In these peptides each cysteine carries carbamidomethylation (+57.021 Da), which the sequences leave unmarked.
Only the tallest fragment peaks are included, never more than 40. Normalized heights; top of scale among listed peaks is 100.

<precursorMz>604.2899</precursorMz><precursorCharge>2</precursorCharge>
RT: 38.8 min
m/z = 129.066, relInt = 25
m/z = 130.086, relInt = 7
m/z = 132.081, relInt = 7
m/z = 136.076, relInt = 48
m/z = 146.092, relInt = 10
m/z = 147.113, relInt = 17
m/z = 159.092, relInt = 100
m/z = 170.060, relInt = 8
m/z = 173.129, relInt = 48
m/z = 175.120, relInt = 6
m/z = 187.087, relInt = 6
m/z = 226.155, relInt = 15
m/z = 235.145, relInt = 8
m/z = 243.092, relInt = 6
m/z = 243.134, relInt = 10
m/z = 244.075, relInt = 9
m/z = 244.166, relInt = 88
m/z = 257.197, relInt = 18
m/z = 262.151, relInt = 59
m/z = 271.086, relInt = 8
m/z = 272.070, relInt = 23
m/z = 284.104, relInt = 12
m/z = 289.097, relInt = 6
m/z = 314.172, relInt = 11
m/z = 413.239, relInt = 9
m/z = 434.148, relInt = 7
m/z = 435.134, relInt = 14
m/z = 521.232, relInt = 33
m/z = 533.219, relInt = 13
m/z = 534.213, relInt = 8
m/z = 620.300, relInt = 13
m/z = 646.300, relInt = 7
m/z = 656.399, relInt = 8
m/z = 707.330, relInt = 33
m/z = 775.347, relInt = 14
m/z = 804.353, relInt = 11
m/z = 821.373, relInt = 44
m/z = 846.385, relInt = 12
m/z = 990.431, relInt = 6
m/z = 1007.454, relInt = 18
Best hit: SLWNSVGSDSR - 0.99
Modified residues: none; Error: +1.9 ppm; Matched intensity: 46%; Neutral mass: 1206.565 Da
Ions assigned:
159.092  imm(W)
173.129  a2
175.120  y1
262.151  y2
521.232  y5
620.300  y6
707.330  y7
804.353  y8-17
821.373  y8
990.431  y9-17
1007.454  y9

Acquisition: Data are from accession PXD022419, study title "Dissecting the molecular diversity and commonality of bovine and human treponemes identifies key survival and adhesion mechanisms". Conditions of this sample: organism: Treponema pedis; material: cell pellet. The proteins had been digested by trypsin. The spectra were recorded on Q Exactive.